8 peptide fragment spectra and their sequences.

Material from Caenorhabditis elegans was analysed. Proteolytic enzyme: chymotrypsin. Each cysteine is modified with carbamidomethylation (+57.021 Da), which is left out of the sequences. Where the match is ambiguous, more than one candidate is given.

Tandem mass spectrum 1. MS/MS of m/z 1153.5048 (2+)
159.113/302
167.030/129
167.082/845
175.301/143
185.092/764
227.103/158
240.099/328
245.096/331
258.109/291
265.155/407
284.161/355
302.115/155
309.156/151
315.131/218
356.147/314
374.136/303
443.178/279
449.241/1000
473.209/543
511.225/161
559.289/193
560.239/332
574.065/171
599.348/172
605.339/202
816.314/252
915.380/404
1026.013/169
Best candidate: PEESPM[+15.9949]EVGEQEEIEQPSVF - fairly high, 90%
Modified residues: oxidation on M6; Theoretical neutral mass: 2304.9944 Da; Bonds covered: 7 of 19; Species: Caenorhabditis elegans
Peak assignments: y(4) at 449.241, int(PM[+15.9949]EV) at 473.209, y(2) at 265.155, b(8) at 915.380, int(PSV) at 284.161, b(3) at 356.147, int(PM[+15.9949]E) at 374.136, b(4) at 443.178, b(7) at 816.314, int(GEQ) at 315.131, y(5)-18 at 559.289, b(2) at 227.103

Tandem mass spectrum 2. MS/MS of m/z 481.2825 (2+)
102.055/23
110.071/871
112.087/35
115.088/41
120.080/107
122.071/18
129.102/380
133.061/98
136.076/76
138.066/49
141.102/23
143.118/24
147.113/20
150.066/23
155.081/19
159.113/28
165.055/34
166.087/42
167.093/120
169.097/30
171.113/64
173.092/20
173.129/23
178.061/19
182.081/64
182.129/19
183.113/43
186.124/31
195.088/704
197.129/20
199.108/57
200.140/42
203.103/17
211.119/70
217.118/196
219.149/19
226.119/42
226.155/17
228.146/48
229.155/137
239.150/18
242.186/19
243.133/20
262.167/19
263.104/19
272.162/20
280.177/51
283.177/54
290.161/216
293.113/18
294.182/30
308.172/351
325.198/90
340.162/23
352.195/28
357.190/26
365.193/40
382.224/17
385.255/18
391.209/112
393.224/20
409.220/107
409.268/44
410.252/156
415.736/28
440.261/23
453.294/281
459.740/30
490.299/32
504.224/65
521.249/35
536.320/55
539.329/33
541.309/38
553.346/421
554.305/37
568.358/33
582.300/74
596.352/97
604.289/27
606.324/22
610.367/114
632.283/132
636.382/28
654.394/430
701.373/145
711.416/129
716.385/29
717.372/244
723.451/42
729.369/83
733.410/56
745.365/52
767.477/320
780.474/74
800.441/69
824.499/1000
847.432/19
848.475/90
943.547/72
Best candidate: HGITPARPI - high, 99%
Modified residues: none; Theoretical neutral mass: 960.5505 Da; Bonds covered: 7 of 8; Species: Caenorhabditis elegans
Peak assignments: y(8) at 824.499, Imm-H at 110.071, b(2) at 195.088, y(6) at 654.394, y(5) at 553.346, b(3) at 308.172, y(7) at 767.477, b(3)-18 at 290.161, y(2) at 229.155, a(2) at 167.093, b(4)-18 at 391.209, b(4) at 409.220, int(PAR) at 325.198, int(GI) at 171.113, int(TP) at 199.108, b(7) at 733.410, y(5)-17 at 536.320, a(3) at 280.177, int(AR) at 228.146, Imm-R-17 at 112.087, int(PA) at 169.097, b(7)-17 at 716.385, y(6)-18 at 636.382, b(8)^2 at 415.736, int(GI-28) at 143.118, int(PA-28) at 141.102, int(GIT) at 272.162, y(3) at 385.255

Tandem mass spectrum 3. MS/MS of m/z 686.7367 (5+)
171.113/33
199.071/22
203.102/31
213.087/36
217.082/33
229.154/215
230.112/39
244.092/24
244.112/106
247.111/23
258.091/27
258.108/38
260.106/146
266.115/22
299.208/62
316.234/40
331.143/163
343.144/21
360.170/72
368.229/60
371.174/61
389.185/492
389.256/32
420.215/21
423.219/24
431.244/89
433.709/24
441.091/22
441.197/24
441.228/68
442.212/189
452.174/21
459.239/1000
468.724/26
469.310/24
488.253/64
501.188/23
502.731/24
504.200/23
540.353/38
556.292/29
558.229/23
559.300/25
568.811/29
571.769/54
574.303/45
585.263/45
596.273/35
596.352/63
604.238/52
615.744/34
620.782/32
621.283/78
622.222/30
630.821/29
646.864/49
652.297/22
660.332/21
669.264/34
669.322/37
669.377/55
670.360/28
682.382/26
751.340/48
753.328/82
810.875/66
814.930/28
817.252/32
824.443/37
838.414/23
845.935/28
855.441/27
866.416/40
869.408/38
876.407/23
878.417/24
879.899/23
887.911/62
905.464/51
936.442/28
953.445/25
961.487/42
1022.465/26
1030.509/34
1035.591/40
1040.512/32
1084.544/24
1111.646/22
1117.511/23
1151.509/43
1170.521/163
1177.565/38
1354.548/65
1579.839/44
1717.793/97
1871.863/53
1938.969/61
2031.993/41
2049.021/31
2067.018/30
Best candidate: KFIENEDGTTEVQETESEAPKDKKEKKEY - fairly high, 90%
Modified residues: none; Theoretical neutral mass: 3428.6471 Da; Bonds covered: 10 of 28; Species: Caenorhabditis elegans
Peak assignments: b(14)^2 at 810.875, y(16) at 1938.969, y(15)^2 at 905.464, y(10)^2 at 646.864, y(13) at 1579.839, y(16)-17^2 at 961.487, b(23)^3 at 869.408, y(6) at 824.443, b(27)^3 at 1040.512, b(3) at 389.256, y(17)-18 at 2049.021, y(17) at 2067.018, y(14)-18^2 at 845.935, y(11)^2 at 682.382, b(10)-18 at 1117.511, b(7) at 876.407

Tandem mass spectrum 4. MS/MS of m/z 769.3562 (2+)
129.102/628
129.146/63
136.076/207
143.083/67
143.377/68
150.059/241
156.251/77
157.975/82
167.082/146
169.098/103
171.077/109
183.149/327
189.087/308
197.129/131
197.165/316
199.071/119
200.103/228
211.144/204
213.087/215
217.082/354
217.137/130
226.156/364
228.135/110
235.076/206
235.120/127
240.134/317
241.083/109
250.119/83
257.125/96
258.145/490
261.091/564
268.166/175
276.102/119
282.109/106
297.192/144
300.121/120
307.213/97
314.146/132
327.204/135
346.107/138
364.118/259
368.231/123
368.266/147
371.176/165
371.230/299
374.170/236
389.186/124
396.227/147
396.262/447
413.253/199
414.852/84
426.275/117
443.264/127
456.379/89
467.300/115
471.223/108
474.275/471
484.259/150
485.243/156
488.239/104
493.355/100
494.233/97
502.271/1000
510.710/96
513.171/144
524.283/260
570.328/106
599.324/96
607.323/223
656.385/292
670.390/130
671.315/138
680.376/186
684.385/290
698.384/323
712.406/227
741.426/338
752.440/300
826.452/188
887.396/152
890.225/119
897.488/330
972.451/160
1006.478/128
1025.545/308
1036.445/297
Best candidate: KEMLPIGGAQM[+15.9949]SEM - high, 99%
Modified residues: oxidation on M11; Theoretical neutral mass: 1536.6986 Da; Bonds covered: 9 of 13; Species: Caenorhabditis elegans
Peak assignments: b(4) at 502.271, y(2)-18 at 261.091, b(2) at 258.145, a(4) at 474.275, b(9) at 897.488, b(2)-18 at 240.134, b(10) at 1025.545, y(10) at 1036.445, int(PIGGAQ) at 524.283, int(M[+15.9949]SE) at 364.118, y(1) at 150.059, b(6) at 712.406, b(8) at 826.452, int(PIG) at 268.166, b(3)-18 at 371.176, y(10)-64 at 972.451, b(4)-17 at 485.243, b(4)-18 at 484.259, int(PIGGA) at 396.227, y(4) at 513.171, int(M[+15.9949]SE-18) at 346.107, int(GGAQ) at 314.146, b(3) at 389.186, int(IGG) at 228.135, int(GAQ) at 257.125, b(5) at 599.324

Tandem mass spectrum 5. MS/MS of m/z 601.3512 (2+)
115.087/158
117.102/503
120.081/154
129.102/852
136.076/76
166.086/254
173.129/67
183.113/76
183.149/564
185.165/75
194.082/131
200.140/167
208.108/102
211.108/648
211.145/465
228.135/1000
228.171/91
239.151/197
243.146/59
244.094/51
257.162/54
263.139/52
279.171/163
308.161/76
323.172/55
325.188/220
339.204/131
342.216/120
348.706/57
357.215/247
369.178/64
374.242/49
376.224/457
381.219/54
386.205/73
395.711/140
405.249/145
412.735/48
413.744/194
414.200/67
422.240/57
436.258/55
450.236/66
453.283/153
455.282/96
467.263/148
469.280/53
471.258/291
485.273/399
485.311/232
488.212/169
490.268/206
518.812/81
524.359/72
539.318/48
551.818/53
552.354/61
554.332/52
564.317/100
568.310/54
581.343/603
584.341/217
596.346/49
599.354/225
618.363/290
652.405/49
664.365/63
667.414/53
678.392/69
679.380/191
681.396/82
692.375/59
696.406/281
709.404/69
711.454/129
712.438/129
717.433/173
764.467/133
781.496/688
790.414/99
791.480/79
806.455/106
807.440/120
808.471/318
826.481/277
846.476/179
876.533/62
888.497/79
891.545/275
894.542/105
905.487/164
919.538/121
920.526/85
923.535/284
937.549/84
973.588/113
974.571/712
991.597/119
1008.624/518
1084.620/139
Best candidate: VQKEVKNPLF - high, 99%
Modified residues: none; Theoretical neutral mass: 1200.6867 Da; Bonds covered: 9 of 9; Species: Caenorhabditis elegans
Peak assignments: b(2) at 228.135, y(8) at 974.571, b(2)-17 at 211.108, y(3) at 376.224, b(4) at 485.273, b(7)-18 at 808.471, int(EVKN) at 471.258, y(5) at 618.363, b(8) at 923.535, b(7) at 826.481, y(1) at 166.086, int(KEV) at 357.215, int(KEVK) at 485.311, int(NPL) at 325.188, b(5) at 584.341, y(4) at 490.268, b(7)^2 at 413.744, y(7) at 846.476, y(6) at 717.433, a(2) at 200.140, y(2) at 279.171, Imm-F at 120.081, int(KNPL) at 453.283, b(4)-18 at 467.263, y(9)-18 at 1084.620, b(3)-17 at 339.204, b(6) at 712.438, int(VKN) at 342.216, b(9)^2 at 518.812, int(QKE) at 386.205, y(9)^2 at 551.818

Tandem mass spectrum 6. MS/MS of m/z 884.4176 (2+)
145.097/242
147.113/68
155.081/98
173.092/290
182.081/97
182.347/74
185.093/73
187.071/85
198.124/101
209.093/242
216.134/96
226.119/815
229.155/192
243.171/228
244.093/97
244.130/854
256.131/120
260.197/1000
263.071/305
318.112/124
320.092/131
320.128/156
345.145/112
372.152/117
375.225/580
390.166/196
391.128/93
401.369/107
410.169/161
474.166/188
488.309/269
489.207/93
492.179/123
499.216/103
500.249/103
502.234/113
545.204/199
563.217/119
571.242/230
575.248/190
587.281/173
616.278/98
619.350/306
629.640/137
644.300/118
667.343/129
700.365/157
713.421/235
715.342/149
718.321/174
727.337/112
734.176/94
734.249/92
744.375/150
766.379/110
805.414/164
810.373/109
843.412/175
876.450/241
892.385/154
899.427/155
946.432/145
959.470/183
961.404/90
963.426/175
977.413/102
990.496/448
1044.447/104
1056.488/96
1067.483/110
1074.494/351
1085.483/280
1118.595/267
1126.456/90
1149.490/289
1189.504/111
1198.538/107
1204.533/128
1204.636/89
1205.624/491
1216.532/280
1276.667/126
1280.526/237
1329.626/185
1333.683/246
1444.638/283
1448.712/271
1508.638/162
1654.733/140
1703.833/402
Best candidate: TAM[+15.9949]DGASKNAGEMIDKL - high, 99%
Modified residues: oxidation on M3; Theoretical neutral mass: 1766.8179 Da; Bonds covered: 13 of 16; Species: Caenorhabditis elegans
Peak assignments: y(2) at 260.197, int(DK) at 244.130, y(3) at 375.225, y(11) at 1205.624, y(9) at 990.496, y(5) at 619.350, int(M[+15.9949]D) at 263.071, b(2) at 173.092, b(12) at 1149.490, b(15)-64 at 1444.638, b(12)-64 at 1085.483, b(13)-64 at 1216.532, y(14) at 1448.712, y(4) at 488.309, y(10) at 1118.595, y(13) at 1333.683, a(2) at 145.097, y(8) at 876.450, b(13) at 1280.526, y(2)-17 at 243.171, b(6)-18 at 545.204, b(12)^2 at 575.248, b(5)-18 at 474.166, b(10) at 963.426, y(7) at 805.414, b(15) at 1508.638, b(3) at 320.128, b(10)-64 at 899.427, b(9) at 892.385, int(M[+15.9949]DG) at 320.092, y(13)^2 at 667.343, y(12) at 1276.667, int(GEM) at 318.112, b(5) at 492.179, b(3)-64 at 256.131, b(6) at 563.217, int(NAGE) at 372.152, b(6)-64 at 499.216, int(SK-18) at 198.124, b(2)-18 at 155.081, int(DGA) at 244.093, int(SK) at 216.134, int(AM[+15.9949]DG) at 391.128, int(EMID) at 489.207, int(GE) at 187.071

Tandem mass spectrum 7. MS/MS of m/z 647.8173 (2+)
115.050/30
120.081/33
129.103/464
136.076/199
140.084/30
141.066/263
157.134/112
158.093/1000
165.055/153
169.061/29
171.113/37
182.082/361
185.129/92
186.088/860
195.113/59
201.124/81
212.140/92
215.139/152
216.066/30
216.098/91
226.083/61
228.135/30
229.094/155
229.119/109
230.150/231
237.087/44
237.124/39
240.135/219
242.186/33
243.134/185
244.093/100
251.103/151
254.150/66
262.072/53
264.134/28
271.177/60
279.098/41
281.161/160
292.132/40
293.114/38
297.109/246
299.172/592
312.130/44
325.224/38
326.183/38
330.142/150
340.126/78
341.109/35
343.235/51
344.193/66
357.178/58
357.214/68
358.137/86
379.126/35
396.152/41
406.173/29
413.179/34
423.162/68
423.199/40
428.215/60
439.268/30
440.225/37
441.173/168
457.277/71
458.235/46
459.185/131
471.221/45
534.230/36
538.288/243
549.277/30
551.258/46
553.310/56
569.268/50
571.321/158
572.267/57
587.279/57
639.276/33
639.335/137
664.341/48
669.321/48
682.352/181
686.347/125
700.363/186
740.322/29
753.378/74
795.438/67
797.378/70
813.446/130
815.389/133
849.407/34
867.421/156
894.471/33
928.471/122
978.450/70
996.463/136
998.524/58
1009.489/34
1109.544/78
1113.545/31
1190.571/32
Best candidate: NALENNTKIDY - high, 99%
Modified residues: none; Theoretical neutral mass: 1293.6201 Da; Bonds covered: 8 of 10; Species: Caenorhabditis elegans
Peak assignments: a(2) at 158.093, b(2) at 186.088, b(3) at 299.172, y(1) at 182.082, y(2) at 297.109, y(4) at 538.288, int(TK) at 230.150, Imm-Y at 136.076, int(LE) at 243.134, b(3)-18 at 281.161, y(7) at 867.421, int(NN) at 229.094, int(LE-28) at 215.139, int(NNT) at 330.142, y(5) at 639.335, y(8) at 996.463, int(ENNT) at 459.185, int(AL-28) at 157.134, int(ID) at 229.119, int(EN) at 244.093, int(TK-18) at 212.140, int(AL) at 185.129, int(NT) at 216.098, int(ENN) at 358.137, int(ID-28) at 201.124, y(9) at 1109.544, int(ENN-18) at 340.126, y(6) at 753.378, int(NTKI) at 457.277, y(8)-18 at 978.450, int(KID) at 357.214, int(NTK) at 344.193, int(EN-18) at 226.083, a(3) at 271.177, b(4) at 428.215, int(LEN) at 357.178, b(9) at 998.524, int(TKI) at 343.235, int(NNTK) at 458.235, int(LENN) at 471.221, int(NNT-18) at 312.130, y(2)-18 at 279.098, int(TKI-18) at 325.224, int(NTK-18) at 326.183, y(7)-18 at 849.407, int(KI) at 242.186, b(6)-17 at 639.276, b(10) at 1113.545, b(2)-17 at 169.061, b(7)-17 at 740.322

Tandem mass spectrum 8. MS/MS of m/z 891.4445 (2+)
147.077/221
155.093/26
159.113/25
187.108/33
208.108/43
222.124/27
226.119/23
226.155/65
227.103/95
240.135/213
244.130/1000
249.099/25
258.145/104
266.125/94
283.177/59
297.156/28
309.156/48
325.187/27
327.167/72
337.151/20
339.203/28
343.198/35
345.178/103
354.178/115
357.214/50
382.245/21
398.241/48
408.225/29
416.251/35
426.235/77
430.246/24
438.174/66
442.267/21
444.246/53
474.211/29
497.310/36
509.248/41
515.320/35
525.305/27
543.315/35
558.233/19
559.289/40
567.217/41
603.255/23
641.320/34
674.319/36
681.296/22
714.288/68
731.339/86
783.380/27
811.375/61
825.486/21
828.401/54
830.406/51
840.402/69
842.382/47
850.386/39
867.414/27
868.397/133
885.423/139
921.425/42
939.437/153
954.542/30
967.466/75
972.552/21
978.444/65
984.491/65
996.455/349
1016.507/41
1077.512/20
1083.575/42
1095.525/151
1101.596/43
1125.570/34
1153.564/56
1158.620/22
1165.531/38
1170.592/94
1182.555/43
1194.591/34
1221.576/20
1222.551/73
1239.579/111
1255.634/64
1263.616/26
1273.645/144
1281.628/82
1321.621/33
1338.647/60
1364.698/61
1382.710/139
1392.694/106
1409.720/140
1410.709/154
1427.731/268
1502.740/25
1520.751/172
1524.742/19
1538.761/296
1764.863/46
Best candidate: EKSVVGPKFEGDHQPQ - high, 99%
Modified residues: none; Theoretical neutral mass: 1780.8744 Da; Bonds covered: 13 of 15; Species: Caenorhabditis elegans
Peak assignments: y(2) at 244.130, b(14) at 1538.761, y(1) at 147.077, b(2)-18 at 240.135, b(14)-18 at 1520.751, b(13) at 1410.709, b(12) at 1273.645, a(13) at 1382.710, y(3)-18 at 354.178, y(11) at 1239.579, b(13)-18 at 1392.694, b(2) at 258.145, b(3) at 345.178, y(2)-17 at 227.103, int(HQ) at 266.125, b(4)-18 at 426.235, y(11)-17 at 1222.551, b(3)-18 at 327.167, int(GDHQ) at 438.174, int(PK) at 226.155, b(12)-18 at 1255.634, y(12) at 1338.647, int(GPK) at 283.177, b(4) at 444.246, y(10) at 1182.555, b(10) at 1101.596, y(4) at 509.248, int(PKFEG) at 559.289, y(10)-17 at 1165.531, int(PKFEGD) at 674.319, a(5) at 515.320, a(4) at 416.251, int(SVVG) at 343.198, b(5) at 543.315, int(SV) at 187.108, y(12)-17 at 1321.621, b(9)-18 at 954.542, b(5)-18 at 525.305, int(SV-28) at 159.113, int(GPKF) at 430.246, y(2)-18 at 226.119, y(6) at 681.296, b(11) at 1158.620, b(9) at 972.552, b(8) at 825.486, int(VGPK) at 382.245, y(11)-18 at 1221.576, y(14) at 1524.742